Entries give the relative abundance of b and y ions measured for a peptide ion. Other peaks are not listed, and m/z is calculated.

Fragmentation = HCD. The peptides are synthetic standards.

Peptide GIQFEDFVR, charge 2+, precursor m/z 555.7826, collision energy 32
171.113	27	b2+
175.119	22	y1+
274.187	13	y2+
299.171	24	b3+
421.256	29	y3+
446.240	2	b4+
470.730	2	y7++
536.283	36	y4+
665.325	47	y5+
812.394	100	y6+
940.452	36	y7+

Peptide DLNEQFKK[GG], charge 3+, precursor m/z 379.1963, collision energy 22
195.129	7	y2++
229.118	88	b2+
261.156	29	y1+
268.663	8	y3++
332.692	7	y4++
343.161	8	b3+
389.251	26	y2+
397.214	50	y5++
454.235	100	y6++
472.204	5	b4+
510.777	8	y7++
536.319	67	y3+
664.378	75	y4+
793.420	37	y5+

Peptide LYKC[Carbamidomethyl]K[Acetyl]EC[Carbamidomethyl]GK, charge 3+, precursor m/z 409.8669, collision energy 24
147.113	2	y1+
204.134	1	y2+
277.155	2	b2+
364.165	4	y3+
412.175	2	y6++
476.223	50	y7++
493.208	3	y4+
557.755	100	y8++
663.313	4	y5+
823.344	17	y6+

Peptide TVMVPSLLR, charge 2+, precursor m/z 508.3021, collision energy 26
175.119	1	y1+
201.123	43	b2+
293.190	11	y5++
332.164	37	b3+
408.244	1	y7++
431.232	9	b4+
488.319	1	y4+
585.372	100	y5+
684.440	22	y6+
815.481	95	y7+

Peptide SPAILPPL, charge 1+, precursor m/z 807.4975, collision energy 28
229.155	9	y2+
256.129	10	b3+
326.207	100	y3+
369.213	26	b4+
439.292	6	y4+
482.297	23	b5+
579.350	4	b6+

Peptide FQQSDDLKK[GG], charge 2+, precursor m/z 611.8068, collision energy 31
261.156	27	y1+
276.134	100	b2+
389.251	32	y2+
404.193	18	b3+
502.335	35	y3+
617.362	12	y4+
732.389	25	y5+
819.421	67	y6+
947.479	68	y7+

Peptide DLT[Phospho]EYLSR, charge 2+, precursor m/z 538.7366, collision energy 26
175.119	9	y1+
229.118	30	b2+
262.151	22	y2+
375.235	32	y3+
410.132	9	b3+
538.298	100	y4+
667.341	35	y5+
848.355	31	y6+

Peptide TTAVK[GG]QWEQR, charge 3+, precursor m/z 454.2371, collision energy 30
203.103	36	b2+
274.140	9	b3+
303.178	46	y2+
373.208	4	b4+
432.220	57	y3+
494.752	36	y6++
544.286	20	y7++
579.804	15	y8++
615.346	2	b5+
618.299	100	y4+
630.328	5	y9++
746.358	69	y5+
988.496	36	y6+
1087.564	5	y7+

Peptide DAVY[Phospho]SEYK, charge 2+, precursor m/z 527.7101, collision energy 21
147.113	4	y1+
187.071	42	b2+
286.140	21	b3+
310.176	7	y2+
434.678	69	y6++
439.219	1	y3+
470.197	12	y7++
526.251	13	y4+
529.169	5	b4+
745.244	2	b6+
769.280	100	y5+
868.349	58	y6+
908.307	1	b7+

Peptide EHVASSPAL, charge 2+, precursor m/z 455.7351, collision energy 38
132.102	54	y1+
203.139	6	y2+
267.109	100	b2+
300.192	11	y3+
366.177	90	b3+
391.214	3	y8++
437.214	42	b4+
524.246	10	b5+
611.278	28	b6+
779.368	1	b8+

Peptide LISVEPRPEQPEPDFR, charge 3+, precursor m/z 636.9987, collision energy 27
227.175	13	b2+
314.207	3	b3+
322.187	14	y2+
534.267	4	y4+
684.339	23	y11++
748.860	9	y12++
760.362	2	y6+
798.394	10	y13++
841.910	100	y14++
898.452	4	y15++

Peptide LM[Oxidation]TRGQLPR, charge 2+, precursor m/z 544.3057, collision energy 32
175.119	95	y1+
261.127	36	b2+
272.172	78	y2+
352.181	7	b6++
363.722	34	y6++
385.256	22	y3+
408.723	14	b7++
414.246	92	y7++
513.314	20	y4+
518.276	14	b4+
570.336	100	y5+
703.356	31	b6+
816.440	86	b7+
913.492	14	b8+

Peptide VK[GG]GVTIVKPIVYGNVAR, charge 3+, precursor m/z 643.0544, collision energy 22
175.119	8	y1+
342.214	17	b2+
399.235	4	b3+
470.303	5	b8++
494.782	44	y9++
498.303	8	b4+
516.289	8	y5+
518.829	5	b9++
558.830	16	y10++
575.371	8	b10++
599.351	4	b5+
608.364	4	y11++
624.906	8	b11++
679.352	17	y6+
706.437	3	b12++
712.435	18	b6+
715.430	19	y13++
764.964	6	y14++
778.421	15	y7+
793.475	100	y15++
811.504	50	b7+
891.505	5	y8+
914.544	6	y16++
939.599	13	b8+
988.557	56	y9+